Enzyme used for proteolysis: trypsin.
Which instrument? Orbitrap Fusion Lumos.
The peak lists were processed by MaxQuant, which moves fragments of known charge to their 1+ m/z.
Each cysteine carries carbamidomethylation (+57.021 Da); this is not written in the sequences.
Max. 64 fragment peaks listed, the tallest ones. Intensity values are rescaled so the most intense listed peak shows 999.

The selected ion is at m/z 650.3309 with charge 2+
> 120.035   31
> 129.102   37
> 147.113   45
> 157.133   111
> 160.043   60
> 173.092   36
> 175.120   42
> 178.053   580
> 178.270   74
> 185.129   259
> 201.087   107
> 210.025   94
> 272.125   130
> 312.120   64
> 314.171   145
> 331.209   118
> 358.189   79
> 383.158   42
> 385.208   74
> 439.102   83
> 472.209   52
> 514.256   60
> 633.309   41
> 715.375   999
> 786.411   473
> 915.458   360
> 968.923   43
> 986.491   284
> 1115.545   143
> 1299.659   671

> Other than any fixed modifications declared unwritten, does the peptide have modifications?
Nope.

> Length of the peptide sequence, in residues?
Residue count: 13.

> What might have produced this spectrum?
{"LAEAEAPATDGVR": 0.99}

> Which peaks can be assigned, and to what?
a2 at 157.133 | AT internal at 173.092 | y1 at 175.120 | b2 at 185.129 | AE internal at 201.087 | AEA internal at 272.125 | b3 at 314.171 | y3 at 331.209 | y7^2+ at 358.189 | b4 at 385.208 | b5 at 514.256 | y7 at 715.375 | y8 at 786.411 | y9 at 915.458 | y10 at 986.491 | y11 at 1115.545 | parent at 1299.659

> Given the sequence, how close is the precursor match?
m/z (calc) = 650.3306; error = +0.5 ppm.

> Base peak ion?
At m/z 715.375 the ion is y7, which denotes the last 7 residues (PATDGVR), charge 1+.

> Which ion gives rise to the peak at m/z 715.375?
For m/z 715.375, the assignment is y7: the last 7 residues (PATDGVR), charge 1+.